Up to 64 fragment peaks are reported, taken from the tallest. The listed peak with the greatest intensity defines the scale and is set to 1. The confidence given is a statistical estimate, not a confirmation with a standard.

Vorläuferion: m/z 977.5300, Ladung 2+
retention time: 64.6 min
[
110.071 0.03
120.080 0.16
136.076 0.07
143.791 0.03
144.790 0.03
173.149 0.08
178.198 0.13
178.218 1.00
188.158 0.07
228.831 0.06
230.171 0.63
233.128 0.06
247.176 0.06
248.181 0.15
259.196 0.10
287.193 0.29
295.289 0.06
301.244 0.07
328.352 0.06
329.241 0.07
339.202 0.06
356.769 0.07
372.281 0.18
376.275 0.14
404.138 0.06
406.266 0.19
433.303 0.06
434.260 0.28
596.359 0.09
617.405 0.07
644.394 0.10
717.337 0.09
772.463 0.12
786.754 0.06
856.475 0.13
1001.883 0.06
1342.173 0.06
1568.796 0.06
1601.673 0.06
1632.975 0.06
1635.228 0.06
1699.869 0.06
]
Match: (tmt)-GFPLQYYPYYGK(tmt)
Confidence: 99%
Calculated monoisotopic mass: 1953.0442 Da
Precursor mass error: +0.6 ppm
Bonds covered: 8 of 11
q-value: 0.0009
From protein: Sodium/potassium-transporting ATPase subunit beta-1 (Atp1b1, P14094)
Residues: 238-249
Taxon: Mus musculus
Measured neutral mass: 1953.045 Da
Specificity: one end was not made by the enzyme
Annotation:
[
110.071 0.03 (n/a)
120.080 0.16 (immonium F)
136.076 0.07 (immonium Y)
143.791 0.03 (n/a)
144.790 0.03 (n/a)
173.149 0.08 (n/a)
178.198 0.13 (n/a)
178.218 1.00 (n/a)
188.158 0.07 (n/a)
228.831 0.06 (n/a)
230.171 0.63 (tag ion)
233.128 0.06 (n/a)
247.176 0.06 (n/a)
248.181 0.15 (n/a)
259.196 0.10 (a1+)
287.193 0.29 (b1+)
295.289 0.06 (n/a)
301.244 0.07 (n/a)
328.352 0.06 (n/a)
329.241 0.07 (n/a)
339.202 0.06 (internal PLQ)
356.769 0.07 (n/a)
372.281 0.18 (n/a)
376.275 0.14 (y1+)
404.138 0.06 (n/a)
406.266 0.19 (a2+)
433.303 0.06 (y2+)
434.260 0.28 (b2+)
596.359 0.09 (y3+)
617.405 0.07 (n/a)
644.394 0.10 (b4+)
717.337 0.09 (n/a)
772.463 0.12 (b5+)
786.754 0.06 (n/a)
856.475 0.13 (y5+)
1001.883 0.06 (n/a)
1342.173 0.06 (n/a)
1568.796 0.06 (n/a)
1601.673 0.06 (n/a)
1632.975 0.06 (n/a)
1635.228 0.06 (n/a)
1699.869 0.06 (n/a)
]

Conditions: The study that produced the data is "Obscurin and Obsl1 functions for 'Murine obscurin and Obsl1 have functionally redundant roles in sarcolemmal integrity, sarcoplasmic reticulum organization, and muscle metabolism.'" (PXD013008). Taxonomy: Mus musculus. Experimental condition: run type: fraction series; material: soleus muscle. Enzyme: trypsin. Instrument: LTQ Orbitrap Elite (fragmentation by HCD).